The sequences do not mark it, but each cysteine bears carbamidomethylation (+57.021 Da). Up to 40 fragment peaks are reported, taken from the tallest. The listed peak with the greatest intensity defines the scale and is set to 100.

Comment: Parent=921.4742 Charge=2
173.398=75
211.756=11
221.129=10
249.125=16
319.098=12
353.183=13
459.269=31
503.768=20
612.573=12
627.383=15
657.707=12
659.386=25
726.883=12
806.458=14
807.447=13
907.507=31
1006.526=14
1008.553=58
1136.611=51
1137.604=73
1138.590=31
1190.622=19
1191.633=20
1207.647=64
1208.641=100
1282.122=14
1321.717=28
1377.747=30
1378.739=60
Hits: {"FTSQGLAQ(+0.98)TTFSIAVNR": 0.80, "FTSQ(+0.98)GLAQTTFSIAVNR": 0.05}
The site of the modification is ambiguous.
Protein match: Single-stranded DNA-binding protein (ssb, A0A0D8FW67) | Species: Ferrimicrobium acidiphilum | Measured neutral mass: 1840.934 Da
Peak labels (top candidate): a2 = 221.13 | b2 = 249.13 | y4 = 459.27 | y6 = 659.39 | y7 = 806.46 | y8 = 907.51 | y9 = 1008.55 | y10 = 1137.60 | y11-H2O = 1190.62 | y11-H2O+i = 1191.63 | y11 = 1208.64 | y12 = 1321.72 | y13 = 1378.74

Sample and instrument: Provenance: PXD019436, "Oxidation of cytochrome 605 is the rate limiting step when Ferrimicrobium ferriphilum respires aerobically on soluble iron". The sample was obtained from Ferrimicrobium acidiphilum DSM 19497. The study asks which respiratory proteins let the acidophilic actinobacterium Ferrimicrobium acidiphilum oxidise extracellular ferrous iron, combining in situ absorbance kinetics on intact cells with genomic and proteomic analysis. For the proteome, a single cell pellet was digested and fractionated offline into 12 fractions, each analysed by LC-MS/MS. The peptides come from proteins digested with trypsin. Mass spectrometer: Orbitrap Fusion. Fragmentation method: HCD.